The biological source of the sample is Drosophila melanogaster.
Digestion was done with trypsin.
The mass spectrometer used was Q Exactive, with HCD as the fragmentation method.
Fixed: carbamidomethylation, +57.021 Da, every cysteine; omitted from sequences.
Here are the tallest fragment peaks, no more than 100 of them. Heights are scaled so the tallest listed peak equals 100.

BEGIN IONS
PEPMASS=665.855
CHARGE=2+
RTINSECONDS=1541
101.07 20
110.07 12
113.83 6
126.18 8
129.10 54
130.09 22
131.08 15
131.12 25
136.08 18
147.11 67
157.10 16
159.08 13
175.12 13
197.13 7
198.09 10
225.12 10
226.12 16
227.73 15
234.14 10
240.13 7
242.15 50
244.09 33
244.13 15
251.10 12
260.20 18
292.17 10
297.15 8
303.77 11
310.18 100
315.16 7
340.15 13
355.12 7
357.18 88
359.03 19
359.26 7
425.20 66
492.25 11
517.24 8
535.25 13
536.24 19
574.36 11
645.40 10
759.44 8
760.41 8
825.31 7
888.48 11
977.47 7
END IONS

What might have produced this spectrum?
VGSAQENAGGTVLK
Probability: 99%
Could also be: none found

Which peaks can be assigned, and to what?
imm(Q) 101.07 | a2 129.10 | y1-NH3 130.09 | y1 147.11 | b2 157.10 | b3-H2O 226.12 | b3 244.13 | y2 260.20 | b4-H2O 297.15 | b4 315.16 | y3 359.26 | y6 574.36 | y7 645.40 | y8 759.44 | y9 888.48

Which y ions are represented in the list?
y1, y2, y3, y6, y7, y8 and y9.

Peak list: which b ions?
b2, b3 and b4.

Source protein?
trypsin (CG17242, Q4V679), residues 78 to 91 (shared; other genes: 1).